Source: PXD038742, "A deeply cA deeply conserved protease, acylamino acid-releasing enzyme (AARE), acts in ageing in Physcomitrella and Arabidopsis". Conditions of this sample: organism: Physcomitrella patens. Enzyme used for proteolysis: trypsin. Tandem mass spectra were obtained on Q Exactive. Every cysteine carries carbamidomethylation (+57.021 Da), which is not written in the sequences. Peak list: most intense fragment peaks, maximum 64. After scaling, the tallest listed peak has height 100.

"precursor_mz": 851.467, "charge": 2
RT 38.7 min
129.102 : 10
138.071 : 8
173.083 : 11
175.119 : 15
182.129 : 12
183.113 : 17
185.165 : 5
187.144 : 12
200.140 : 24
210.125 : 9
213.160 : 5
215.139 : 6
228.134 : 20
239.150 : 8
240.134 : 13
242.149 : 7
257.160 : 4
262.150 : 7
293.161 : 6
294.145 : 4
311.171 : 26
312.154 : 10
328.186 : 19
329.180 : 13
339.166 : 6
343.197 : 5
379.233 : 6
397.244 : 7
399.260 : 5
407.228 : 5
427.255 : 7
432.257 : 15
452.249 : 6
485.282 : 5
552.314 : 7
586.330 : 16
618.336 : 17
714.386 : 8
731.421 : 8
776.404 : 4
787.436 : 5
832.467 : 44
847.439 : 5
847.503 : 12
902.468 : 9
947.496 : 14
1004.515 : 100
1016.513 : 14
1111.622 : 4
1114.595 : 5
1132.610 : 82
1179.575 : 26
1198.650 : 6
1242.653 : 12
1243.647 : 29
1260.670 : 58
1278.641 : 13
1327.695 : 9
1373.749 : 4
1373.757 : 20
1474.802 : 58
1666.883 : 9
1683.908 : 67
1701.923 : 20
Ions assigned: 175.119 is y1, 187.144 is TI-CO internal, 200.140 is a2, 210.125 is b2-H2O, 215.139 is TI internal, 228.134 is b2, 242.149 is IQ internal, 257.160 is QK internal, 262.150 is y2, 311.171 is b3-H2O, 312.154 is b3-NH3, 329.180 is b3, 343.197 is TIQ internal, 432.257 is y4, 552.314 is b5-H2O, 618.336 is y5, 714.386 is y6-NH3, 731.421 is y6, 787.436 is y14++, 832.467 is y7, 947.496 is y8, 1004.515 is y9, 1114.595 is y10-H2O, 1132.610 is y10, 1242.653 is y11-H2O, 1243.647 is y11-NH3, 1260.670 is y11, 1327.695 is b12, 1373.757 is y12, 1474.802 is y13, 1701.923 is precursor
Ranking:
1. QVTIQKGDTLWGLSR (99%)
Mods: none
Molecular formula: C75H124N22O23
Monoisotopic mass: 1700.9210 Da
Intensity explained: 65%
Observed mass: 1700.919 Da
Residues whose order the peaks leave open: none